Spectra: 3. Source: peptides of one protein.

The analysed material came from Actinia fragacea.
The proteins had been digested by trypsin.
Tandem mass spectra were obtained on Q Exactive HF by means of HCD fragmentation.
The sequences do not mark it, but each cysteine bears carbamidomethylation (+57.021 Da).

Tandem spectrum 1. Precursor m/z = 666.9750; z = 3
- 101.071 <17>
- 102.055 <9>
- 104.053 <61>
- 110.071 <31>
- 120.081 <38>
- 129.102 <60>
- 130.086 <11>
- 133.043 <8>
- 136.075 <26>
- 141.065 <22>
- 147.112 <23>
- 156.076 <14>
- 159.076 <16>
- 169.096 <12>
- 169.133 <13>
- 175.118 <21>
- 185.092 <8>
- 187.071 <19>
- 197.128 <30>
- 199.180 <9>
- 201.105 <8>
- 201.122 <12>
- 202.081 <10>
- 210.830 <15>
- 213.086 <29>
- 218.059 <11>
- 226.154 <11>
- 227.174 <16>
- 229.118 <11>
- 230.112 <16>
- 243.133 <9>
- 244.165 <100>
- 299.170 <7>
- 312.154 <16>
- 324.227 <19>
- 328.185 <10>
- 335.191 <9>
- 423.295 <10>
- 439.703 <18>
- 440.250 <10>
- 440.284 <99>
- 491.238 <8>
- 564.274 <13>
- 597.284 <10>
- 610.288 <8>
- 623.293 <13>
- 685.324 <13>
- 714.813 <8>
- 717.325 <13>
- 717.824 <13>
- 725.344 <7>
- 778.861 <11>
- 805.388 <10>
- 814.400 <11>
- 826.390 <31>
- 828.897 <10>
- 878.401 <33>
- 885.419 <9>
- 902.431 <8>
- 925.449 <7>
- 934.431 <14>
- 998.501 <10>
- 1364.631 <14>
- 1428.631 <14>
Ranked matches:
* MPDVKPDM(ox)SGVTQFDSTK | highly likely
* MPDVKP(ox)DMSGVTQFDSTK | less likely
Same sequence; the site is what is uncertain.
Peak identities (best match):
101.07 → immonium Q
104.05 → immonium M
120.08 → immonium F
129.10 → y1-H2O
130.09 → y1-NH3
147.11 → y1
201.11 → a2
312.15 → internal PDV
335.19 → y3
440.25 → internal PDVK
597.28 → y5
623.29 → y17^3+
714.81 → y13^2+
725.34 → y6
778.86 → y14^2+
826.39 → y7
902.43 → y17-CH4SO^2+
925.45 → y8
934.43 → y17^2+
1364.63 → y13-CH4SO
1428.63 → y13

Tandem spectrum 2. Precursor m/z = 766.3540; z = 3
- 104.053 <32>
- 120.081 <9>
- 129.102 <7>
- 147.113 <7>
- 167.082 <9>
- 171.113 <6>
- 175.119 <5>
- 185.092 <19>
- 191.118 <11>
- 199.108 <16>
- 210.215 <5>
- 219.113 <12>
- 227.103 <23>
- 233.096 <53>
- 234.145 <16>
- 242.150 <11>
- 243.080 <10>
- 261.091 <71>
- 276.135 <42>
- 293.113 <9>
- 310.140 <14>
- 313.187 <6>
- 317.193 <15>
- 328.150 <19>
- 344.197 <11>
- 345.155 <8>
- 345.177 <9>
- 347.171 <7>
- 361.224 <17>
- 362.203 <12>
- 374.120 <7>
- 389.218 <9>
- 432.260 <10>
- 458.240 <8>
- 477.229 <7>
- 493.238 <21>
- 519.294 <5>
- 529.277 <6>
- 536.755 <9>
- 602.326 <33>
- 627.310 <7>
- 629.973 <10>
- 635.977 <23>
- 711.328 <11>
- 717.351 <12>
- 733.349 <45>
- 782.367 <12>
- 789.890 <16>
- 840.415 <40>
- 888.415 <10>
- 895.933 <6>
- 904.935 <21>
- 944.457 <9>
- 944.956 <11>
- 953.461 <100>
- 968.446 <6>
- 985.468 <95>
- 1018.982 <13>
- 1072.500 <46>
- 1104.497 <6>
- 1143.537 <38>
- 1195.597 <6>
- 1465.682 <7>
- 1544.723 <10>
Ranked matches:
* EMMPETLPDRSEVASFDQSK | almost certain
Peak identities:
104.05 → immonium M
120.08 → immonium F
129.10 → y1-H2O
147.11 → y1
171.11 → internal VA
199.11 → internal PE-CO
227.10 → internal PE
233.10 → a2
234.15 → y2
243.08 → b2-H2O
261.09 → b2
310.14 → internal PET-H2O
328.15 → internal PET
345.18 → y3-NH3
362.20 → y3
374.12 → b3-H2O
477.23 → y4
627.31 → y11^2+
635.98 → y17^3+
711.33 → y6
733.35 → y13^2+
782.37 → y7
789.89 → y14^2+
840.42 → y15^2+
895.93 → y16-H2O^2+
904.94 → y16^2+
944.46 → y17-H2O^2+
944.96 → y17-NH3^2+
953.46 → y17^2+
1018.98 → y18^2+
1465.68 → y13

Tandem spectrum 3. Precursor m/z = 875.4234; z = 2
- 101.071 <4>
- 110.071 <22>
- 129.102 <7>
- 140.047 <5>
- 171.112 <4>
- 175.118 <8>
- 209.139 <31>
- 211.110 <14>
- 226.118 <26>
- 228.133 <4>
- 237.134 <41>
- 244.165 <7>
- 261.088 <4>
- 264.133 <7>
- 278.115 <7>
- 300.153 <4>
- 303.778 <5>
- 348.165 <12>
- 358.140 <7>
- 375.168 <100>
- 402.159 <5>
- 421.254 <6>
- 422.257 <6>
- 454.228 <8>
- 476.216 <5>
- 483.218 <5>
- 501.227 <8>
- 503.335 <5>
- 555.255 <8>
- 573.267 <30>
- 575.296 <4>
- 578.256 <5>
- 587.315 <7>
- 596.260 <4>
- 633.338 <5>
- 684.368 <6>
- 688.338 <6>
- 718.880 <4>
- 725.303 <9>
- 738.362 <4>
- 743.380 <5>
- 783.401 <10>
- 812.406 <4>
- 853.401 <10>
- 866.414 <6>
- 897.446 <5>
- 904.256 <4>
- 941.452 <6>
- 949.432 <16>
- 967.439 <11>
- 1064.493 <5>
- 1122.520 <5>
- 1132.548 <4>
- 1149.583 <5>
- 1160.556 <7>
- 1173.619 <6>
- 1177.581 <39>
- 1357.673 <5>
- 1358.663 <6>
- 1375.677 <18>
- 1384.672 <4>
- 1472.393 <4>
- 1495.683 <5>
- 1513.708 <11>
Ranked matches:
* HVETEEKNPLPTPQM | almost certain
Peak identities:
101.07 → immonium Q
110.07 → immonium H
209.14 → a2
226.12 → internal PQ
237.13 → b2
261.09 → y2-NH3
278.12 → y2
348.17 → b3-H2O
358.14 → y3-NH3
375.17 → y3
476.22 → y4
501.23 → internal EEKN
555.26 → y5-H2O
573.27 → y5
578.26 → b5-H2O
596.26 → b5
688.34 → b12^2+
725.30 → b6
783.40 → y7
853.40 → b7
866.41 → precursor-H2O^2+
897.45 → y8
949.43 → b8-H2O
967.44 → b8
1064.49 → b9
1149.58 → a10
1160.56 → b10-NH3
1177.58 → b10
1357.67 → b12-H2O
1358.66 → b12-NH3
1375.68 → b12
1384.67 → y12
1513.71 → y13

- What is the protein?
  Microtubule-associated protein futsch-like (LOC116298974, A0A6P8ICI1, Actinia tenebrosa).

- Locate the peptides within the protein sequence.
  MPDVKPDMSGVTQFDSTK (118-135), HVETEEKNPLPTPQM (174-188), EMMPETLPDRSEVASFDQSK (268-287).

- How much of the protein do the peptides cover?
  53/348 residues (15%).